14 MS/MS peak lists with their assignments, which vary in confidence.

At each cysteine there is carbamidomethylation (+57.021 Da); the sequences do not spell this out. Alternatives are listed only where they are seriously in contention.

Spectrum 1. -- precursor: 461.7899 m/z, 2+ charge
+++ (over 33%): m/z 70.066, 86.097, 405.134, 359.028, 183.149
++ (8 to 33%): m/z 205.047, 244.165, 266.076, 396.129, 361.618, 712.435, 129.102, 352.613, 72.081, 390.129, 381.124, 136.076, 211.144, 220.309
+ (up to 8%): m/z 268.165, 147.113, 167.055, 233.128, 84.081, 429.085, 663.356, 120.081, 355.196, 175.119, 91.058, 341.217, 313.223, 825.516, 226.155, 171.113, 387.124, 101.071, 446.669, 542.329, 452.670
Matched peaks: imm. P = 70.07, imm. L/I = 86.10, a2 = 183.15, y2 = 244.17, y7 = 712.44, y1-H2O = 129.10, b2 = 211.14, b3 = 268.17, y1 = 147.11, imm. K-NH3 = 84.08, y3-NH3 = 355.20, int. LGLG = 341.22, y8 = 825.52, y2-H2O = 226.16, int. LG = 171.11, imm. Q = 101.07, y5 = 542.33
Top hit: PLGLGLQPK
Posterior probability: 0.99

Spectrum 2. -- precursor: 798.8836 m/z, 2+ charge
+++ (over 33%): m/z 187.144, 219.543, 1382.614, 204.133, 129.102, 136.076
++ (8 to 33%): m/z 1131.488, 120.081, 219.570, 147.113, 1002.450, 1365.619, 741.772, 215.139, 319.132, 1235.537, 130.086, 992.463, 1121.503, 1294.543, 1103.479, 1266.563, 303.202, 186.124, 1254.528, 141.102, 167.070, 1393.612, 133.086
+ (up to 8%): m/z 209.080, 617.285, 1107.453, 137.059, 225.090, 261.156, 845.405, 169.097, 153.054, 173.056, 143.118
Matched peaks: a2 = 187.14, y11 = 1382.61, y2 = 204.13, y1-H2O = 129.10, imm. Y = 136.08, b9 = 1131.49, imm. F = 120.08, y1 = 147.11, y11-NH3 = 1365.62, b2 = 215.14, y10 = 1235.54, y1-NH3 = 130.09, y8 = 992.46, y9 = 1121.50, b10 = 1294.54, y9-H2O = 1103.48, a10 = 1266.56, y3 = 303.20, y2-H2O = 186.12, b11 = 1393.61, y5 = 617.29, int. IF = 261.16, y7 = 845.41
Top hit: TIFNEFLDEYVGK plus a sodium ion in place of a proton (+21.982 Da), site not determined
Posterior probability: 0.90

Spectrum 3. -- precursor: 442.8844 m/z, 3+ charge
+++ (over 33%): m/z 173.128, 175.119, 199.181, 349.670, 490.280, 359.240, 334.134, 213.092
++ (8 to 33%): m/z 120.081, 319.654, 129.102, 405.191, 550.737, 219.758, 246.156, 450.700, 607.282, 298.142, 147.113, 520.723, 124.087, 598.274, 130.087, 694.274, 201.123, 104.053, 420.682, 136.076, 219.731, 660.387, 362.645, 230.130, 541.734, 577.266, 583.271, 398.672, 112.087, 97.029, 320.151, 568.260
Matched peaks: y1 = 175.12, a2 = 199.18, y4 = 490.28, y3 = 359.24, y11 3+ = 405.19, y10 2+ = 550.74, y2 = 246.16, y8 2+ = 450.70, y11 2+ = 607.28, y11-H2O 2+ = 598.27, imm. M = 104.05, y6 = 660.39, y10-H2O 2+ = 541.73, y7-NH3 2+ = 398.67, imm. R-NH3 = 112.09
Top hit: ILAESDGIMIAR with a calcium ion in place of two protons (+37.947 Da) (unlocalised)
Posterior probability: 0.90

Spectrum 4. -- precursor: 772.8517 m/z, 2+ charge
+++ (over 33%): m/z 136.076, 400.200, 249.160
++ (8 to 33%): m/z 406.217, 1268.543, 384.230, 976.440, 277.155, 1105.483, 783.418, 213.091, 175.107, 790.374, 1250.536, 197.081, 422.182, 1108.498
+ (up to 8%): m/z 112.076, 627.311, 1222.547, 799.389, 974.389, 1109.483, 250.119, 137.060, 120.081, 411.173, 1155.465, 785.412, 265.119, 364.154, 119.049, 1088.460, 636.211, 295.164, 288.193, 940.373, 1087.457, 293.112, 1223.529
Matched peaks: imm. Y = 136.08, a2 = 249.16, y10 = 1268.54, y8 = 976.44, b2 = 277.16, y9 = 1105.48, b10 = 1250.54, a10 = 1222.55, int. YE-CO = 265.12, y9-NH3 = 1088.46, y2 = 295.16, b7 = 940.37, int. YE = 293.11
Top hit: YLYEGEYPVNYL plus a sodium ion in place of a proton (+21.982 Da), site not determined
Posterior probability: 0.40

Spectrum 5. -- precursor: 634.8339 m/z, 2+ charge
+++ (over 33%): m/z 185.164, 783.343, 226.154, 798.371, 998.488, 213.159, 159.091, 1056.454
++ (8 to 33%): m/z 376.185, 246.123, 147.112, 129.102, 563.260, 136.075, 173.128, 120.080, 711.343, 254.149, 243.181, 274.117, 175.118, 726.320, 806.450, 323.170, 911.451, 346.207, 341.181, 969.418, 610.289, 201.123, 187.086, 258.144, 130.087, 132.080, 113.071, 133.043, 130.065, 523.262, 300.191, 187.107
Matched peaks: y1 = 147.11, y1-H2O = 129.10, b5 = 610.29, y3-NH3 = 258.14, y1-NH3 = 130.09, y2-NH3 = 187.11
Top hit: TDKHQPVSTAGK
Posterior probability: 0.25
Other contenders: CTTVYLINQR isolated at M+1, 0.20

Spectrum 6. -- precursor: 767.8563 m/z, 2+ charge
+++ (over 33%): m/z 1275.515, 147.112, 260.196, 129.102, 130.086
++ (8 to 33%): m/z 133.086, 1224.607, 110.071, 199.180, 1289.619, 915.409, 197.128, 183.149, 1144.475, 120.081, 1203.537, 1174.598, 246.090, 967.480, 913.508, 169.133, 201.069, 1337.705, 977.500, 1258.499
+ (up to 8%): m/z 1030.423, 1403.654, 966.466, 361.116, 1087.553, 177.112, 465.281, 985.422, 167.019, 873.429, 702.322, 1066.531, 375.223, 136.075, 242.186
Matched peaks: b11 = 1275.52, y1 = 147.11, y2 = 260.20, y1-H2O = 129.10, y1-NH3 = 130.09, y11 = 1289.62, imm. F = 120.08, y10 = 1174.60, b2 = 246.09, y12 = 1403.65, b3 = 361.12, y9 = 1087.55, y7 = 873.43, y3 = 375.22, y2-H2O = 242.19
Top hit: MNDSTIESIFDIK plus a sodium ion in place of a proton (+21.982 Da), site not determined
Posterior probability: 0.90

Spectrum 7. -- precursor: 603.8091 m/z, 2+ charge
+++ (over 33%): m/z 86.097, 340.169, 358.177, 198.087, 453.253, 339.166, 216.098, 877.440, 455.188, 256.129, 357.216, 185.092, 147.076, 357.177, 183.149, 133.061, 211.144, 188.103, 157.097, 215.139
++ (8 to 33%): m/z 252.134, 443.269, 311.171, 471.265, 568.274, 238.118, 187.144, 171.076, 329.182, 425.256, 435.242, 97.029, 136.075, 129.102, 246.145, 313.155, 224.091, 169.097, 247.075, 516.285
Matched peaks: imm. L/I = 86.10, b2-H2O = 198.09, b2 = 216.10, y7 = 877.44, int. PDNQ = 455.19, a2 = 188.10, b3-H2O = 311.17, int. PDNQI = 568.27, b3 = 329.18, imm. Y = 136.08, y1-H2O = 129.10
Top hit: NTIPDNQIYK isolated at M+1
Posterior probability: 0.45

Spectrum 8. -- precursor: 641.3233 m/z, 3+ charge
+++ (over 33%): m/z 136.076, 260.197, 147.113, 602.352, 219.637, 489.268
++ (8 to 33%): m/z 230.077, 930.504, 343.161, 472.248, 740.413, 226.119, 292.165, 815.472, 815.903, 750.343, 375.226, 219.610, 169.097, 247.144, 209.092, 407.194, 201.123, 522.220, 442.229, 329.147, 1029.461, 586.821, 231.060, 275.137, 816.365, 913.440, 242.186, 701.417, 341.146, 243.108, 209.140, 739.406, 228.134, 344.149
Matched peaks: none
Top hit: no peptide assigned

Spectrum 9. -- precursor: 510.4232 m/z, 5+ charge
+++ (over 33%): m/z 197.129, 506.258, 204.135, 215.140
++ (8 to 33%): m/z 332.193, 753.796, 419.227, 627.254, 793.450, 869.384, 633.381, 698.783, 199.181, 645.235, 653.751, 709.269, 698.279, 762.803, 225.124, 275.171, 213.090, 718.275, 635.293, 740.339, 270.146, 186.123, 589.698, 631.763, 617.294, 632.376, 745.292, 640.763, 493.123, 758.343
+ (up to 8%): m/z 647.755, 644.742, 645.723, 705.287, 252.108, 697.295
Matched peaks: y6 = 506.26, y2 = 204.14, a2 = 215.14, y4 = 332.19, y5 = 419.23, b7-H2O = 869.38, y13-NH3 2+ = 645.24, y13 2+ = 653.75, y14-H2O 2+ = 709.27, b2-H2O = 225.12, y3 = 275.17, y14 2+ = 718.28, y2-H2O = 186.12, y7-H2O = 617.29, y13-H2O 2+ = 644.74, int. HN = 252.11
Top hit: EIETYHNLLEGGQEDFESSGAGK, carrying a potassium ion in place of a proton (+37.956 Da) at an undetermined site
Posterior probability: 0.40

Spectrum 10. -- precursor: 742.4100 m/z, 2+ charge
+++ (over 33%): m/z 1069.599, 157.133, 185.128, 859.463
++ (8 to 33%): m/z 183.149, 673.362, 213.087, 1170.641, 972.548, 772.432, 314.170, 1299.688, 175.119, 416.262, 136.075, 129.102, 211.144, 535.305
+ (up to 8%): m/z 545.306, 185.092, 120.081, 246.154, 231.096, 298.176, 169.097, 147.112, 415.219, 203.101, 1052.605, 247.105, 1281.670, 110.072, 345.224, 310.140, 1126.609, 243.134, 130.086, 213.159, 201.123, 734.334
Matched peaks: y10 = 1069.60, a2 = 157.13, b2 = 185.13, y8 = 859.46, int. PI-CO = 183.15, y6 = 673.36, int. ET-H2O = 213.09, y11 = 1170.64, y9 = 972.55, y7 = 772.43, b3 = 314.17, y12 = 1299.69, y1 = 175.12, y4 = 416.26, int. PI = 211.14, y10 2+ = 535.31, y5 = 545.31, y2 = 246.15, int. ET = 231.10, int. PIS = 298.18, b4 = 415.22, int. ET-CO = 203.10, y12-H2O = 1281.67, y3 = 345.22, int. IE = 243.13, int. IS = 201.12
Top hit: AIETPISVQEAVAR
Posterior probability: 0.99

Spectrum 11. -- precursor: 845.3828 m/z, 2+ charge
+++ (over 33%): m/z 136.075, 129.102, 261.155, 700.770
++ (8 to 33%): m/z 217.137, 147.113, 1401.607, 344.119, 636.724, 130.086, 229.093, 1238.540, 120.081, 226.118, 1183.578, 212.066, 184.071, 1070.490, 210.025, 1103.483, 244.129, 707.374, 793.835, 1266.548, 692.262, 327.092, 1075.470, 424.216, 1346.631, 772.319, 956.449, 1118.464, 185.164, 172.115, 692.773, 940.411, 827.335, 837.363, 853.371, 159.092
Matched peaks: none
Top hit: not identified

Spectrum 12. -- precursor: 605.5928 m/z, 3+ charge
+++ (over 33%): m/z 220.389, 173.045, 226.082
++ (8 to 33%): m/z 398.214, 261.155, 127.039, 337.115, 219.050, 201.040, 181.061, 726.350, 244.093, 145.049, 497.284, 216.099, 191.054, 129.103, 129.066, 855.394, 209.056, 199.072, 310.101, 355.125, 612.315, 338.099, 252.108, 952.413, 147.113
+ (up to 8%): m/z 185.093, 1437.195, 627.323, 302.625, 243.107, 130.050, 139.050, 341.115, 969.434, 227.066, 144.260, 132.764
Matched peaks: b2-H2O = 226.08, y3 = 398.21, y2 = 261.16, y6 = 726.35, b2 = 244.09, y4 = 497.28, a2 = 216.10, y1-H2O = 129.10, y7 = 855.39, b3-H2O = 355.13, y5 = 612.32, y8-NH3 = 952.41, y1 = 147.11, y8 = 969.43, b2-NH3 = 227.07
Top hit: ENEQNETNENDVHNK isolated at M+1
Posterior probability: 0.98

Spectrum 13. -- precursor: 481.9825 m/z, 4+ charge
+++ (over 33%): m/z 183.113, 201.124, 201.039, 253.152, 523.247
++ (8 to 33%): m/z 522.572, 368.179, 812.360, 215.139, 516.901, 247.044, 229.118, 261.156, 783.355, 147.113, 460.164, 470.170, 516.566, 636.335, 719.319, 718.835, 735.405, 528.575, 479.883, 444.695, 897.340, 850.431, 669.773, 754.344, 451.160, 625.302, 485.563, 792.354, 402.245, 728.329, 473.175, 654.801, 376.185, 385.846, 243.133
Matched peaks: none
Top hit: unknown

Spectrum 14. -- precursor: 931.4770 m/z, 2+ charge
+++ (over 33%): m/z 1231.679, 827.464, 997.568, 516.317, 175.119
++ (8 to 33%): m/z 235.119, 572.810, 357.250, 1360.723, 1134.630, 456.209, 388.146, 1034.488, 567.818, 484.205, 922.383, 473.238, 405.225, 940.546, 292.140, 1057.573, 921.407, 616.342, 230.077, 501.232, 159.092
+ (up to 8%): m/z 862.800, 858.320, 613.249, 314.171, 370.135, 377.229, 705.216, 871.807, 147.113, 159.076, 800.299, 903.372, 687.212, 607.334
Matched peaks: y11 = 1231.68, y7 = 827.46, y9 = 997.57, y4 = 516.32, y1 = 175.12, int. PH = 235.12, y12 = 1360.72, y10 = 1134.63, b4 = 388.15, b10 = 1034.49, y10 2+ = 567.82, b5-NH3 = 484.21, a5 = 473.24, int. PHGI = 405.23, y8 = 940.55, int. PHG = 292.14, b9 = 921.41, y11 2+ = 616.34, int. DN = 230.08, b5 = 501.23, b6-NH3 = 613.25, b4-H2O = 370.14, b2 = 159.08, y11-H2O 2+ = 607.33
Top hit: GTDNIEPHGIPVDLLDR isolated at M+1
Posterior probability: 0.99

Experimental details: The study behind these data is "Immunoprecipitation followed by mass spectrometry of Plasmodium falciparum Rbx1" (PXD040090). Source organism: Plasmodium falciparum 3D7. Sample details: genotype: episomal PfRbx1-myc expression; treatment: Myc-Trap immunoprecipitation; extract: anti-Myc immunoprecipitate eluate. Protease used: trypsin. Mass spectrometer: Q Exactive HF. Fragmentation method: HCD.